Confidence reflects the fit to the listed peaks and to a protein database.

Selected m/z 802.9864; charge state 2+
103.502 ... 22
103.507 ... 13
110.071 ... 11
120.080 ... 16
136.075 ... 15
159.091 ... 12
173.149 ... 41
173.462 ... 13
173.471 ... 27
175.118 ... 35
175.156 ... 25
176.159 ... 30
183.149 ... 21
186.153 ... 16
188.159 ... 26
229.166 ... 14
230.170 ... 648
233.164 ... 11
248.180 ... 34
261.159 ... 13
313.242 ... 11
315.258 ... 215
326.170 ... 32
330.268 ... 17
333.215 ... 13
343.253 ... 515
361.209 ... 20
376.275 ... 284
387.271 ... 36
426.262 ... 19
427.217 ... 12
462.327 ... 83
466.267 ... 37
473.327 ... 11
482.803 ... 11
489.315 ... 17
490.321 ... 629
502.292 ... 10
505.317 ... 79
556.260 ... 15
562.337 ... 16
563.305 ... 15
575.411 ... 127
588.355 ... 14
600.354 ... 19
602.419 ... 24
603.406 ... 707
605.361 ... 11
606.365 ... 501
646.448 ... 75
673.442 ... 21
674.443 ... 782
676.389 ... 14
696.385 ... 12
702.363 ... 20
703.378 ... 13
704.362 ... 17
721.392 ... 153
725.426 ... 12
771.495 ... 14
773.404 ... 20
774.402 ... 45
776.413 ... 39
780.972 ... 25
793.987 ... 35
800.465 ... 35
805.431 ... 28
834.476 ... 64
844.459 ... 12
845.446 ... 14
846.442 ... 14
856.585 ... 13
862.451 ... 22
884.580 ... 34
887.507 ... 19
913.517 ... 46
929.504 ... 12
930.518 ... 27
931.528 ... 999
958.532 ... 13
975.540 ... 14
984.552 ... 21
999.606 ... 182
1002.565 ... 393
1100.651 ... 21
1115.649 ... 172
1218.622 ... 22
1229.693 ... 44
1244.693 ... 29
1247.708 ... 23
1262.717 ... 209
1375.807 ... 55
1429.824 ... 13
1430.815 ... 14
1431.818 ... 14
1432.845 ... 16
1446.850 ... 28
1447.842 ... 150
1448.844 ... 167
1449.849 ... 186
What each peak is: y1 (376.275); y2 (505.317); y3 (606.365); y4 (721.392); y5 (834.476); y6 (931.528); y6^2 (466.267); y7 (1002.565); y8 (1115.649); y9 (1262.717); b1 (343.253); b2 (490.321); b3 (603.406); b4 (674.443); b5 (771.495); b6 (884.580); b7 (999.606); b8 (1100.651); b9 (1229.693); y3-H2O (588.355); y4-H2O (703.378); y4-NH3 (704.362); y6-H2O (913.517); y7-H2O (984.552); a1 (315.258); a2 (462.327); a3 (575.411); a4 (646.448); a6 (856.585); parent-H2O^2 (793.987); internal FL-CO (233.164); internal FL (261.159); internal PLD (326.170); internal PLDT (427.217); internal PLDTE (556.260); Imm-F (120.080); cleaved tag (230.170)
Candidate: [TMT6plex]-LFLAPLDTEK[TMT6plex]
Assignment confidence: 99%
Alternative assignments: none
Formula: C70[13C]8H127N13[15N]2O20
Calculated mass: 1603.9591 Da
Precursor mass error: -0.5 ppm
Share of listed intensity explained: 81%
Bonds covered: 9 of 9
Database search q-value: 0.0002
Source protein: Methyltransferase-like protein (CTHT_0072220, G0SFV0)
Protein positions: 105-114
Species: Chaetomium thermophilum
Order not fixed by the main ion series: none
Further peaks fit a co-eluting peptide: [TMT6plex]-MTTLEGLQDVLR/2 at m/z 802.95, with y1 (175.118); y3 (387.271); b3 (563.305); b4 (676.389); y7 (800.465); b5 (805.431); b6 (862.451); y8 (929.504); b7 (975.540); b9 (1218.622)

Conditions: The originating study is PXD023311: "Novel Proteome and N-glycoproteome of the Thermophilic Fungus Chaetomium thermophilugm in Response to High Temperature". Taxon: Thermochaetoides thermophila. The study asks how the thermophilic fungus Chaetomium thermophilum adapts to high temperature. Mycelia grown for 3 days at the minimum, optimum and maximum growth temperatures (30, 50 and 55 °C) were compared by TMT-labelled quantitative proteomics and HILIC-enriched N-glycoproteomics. Sample conditions: strain: CGMCC 3.17990; material: mycelium; medium: CCM medium; time: 3 days growth; temperature: 30, 50 and 55 °C mixed in one TMT set; fraction: 10. Peptides were produced with trypsin as the protease. Run on Q Exactive Plus, fragmented with HCD.